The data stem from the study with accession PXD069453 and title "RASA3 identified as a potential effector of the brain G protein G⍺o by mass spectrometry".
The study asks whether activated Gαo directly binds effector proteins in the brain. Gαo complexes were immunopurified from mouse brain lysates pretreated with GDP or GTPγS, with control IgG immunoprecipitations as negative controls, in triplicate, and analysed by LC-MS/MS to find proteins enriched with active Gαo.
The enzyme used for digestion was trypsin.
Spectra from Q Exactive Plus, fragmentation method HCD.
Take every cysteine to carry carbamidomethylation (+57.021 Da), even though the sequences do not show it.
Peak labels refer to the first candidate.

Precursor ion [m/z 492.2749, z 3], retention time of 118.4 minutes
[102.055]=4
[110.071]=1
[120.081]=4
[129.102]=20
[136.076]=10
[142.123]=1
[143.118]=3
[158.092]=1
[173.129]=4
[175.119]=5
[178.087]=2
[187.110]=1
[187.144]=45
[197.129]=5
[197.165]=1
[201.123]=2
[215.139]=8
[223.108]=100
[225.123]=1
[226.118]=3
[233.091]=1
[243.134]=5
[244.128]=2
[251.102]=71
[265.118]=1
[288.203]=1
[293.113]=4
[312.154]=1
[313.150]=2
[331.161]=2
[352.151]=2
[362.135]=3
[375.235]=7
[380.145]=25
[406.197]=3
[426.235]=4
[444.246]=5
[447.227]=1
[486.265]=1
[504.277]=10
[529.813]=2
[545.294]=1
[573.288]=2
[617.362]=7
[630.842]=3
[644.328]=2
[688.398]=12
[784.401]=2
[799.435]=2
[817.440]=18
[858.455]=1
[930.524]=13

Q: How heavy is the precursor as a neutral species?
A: It comes to 1473.803 Da, via (m/z − 1.00728) × 3.

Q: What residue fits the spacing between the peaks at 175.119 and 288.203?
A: The peaks are 113.084 apart, matching leucine or isoleucine (L/I) with residue mass 113.084.

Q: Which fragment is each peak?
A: y1+ +R 175.119 | y2+ +L 288.203 | y3+ +S 375.235 | y4+ +E 504.277 | y5+ +L 617.362 | y6+ +A 688.398 | y7+ +E 817.440 | y8+ +L 930.524 | y9++ +K 529.813 | y11++ +SD 630.842 | b2+ +TL 215.139 | b5+ +SDK 545.294 | b8+ +LEA 858.455 | y1-NH3+ 158.092 | y4-H2O+ 486.265 | y4-NH3++ 244.128 | y7-H2O+ 799.435 | b2-H2O+ 197.129 | a2+ 187.144 | int SDK-H2O 313.150 | int SDK 331.161 | int LSDK 444.246 | imm. E 102.055

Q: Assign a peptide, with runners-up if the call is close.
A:
#1 TLSDKLEALESLR [99%]

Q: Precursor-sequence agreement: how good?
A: Calculated m/z: 492.2752; error: -0.7 ppm.

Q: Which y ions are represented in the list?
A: y1, y2, y3, y4, y5, y6, y7, y8, y9 and y11.

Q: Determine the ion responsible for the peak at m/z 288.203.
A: The annotation at m/z 288.203 is y2+, which stands for the last 2 residues (LR), charge 1+.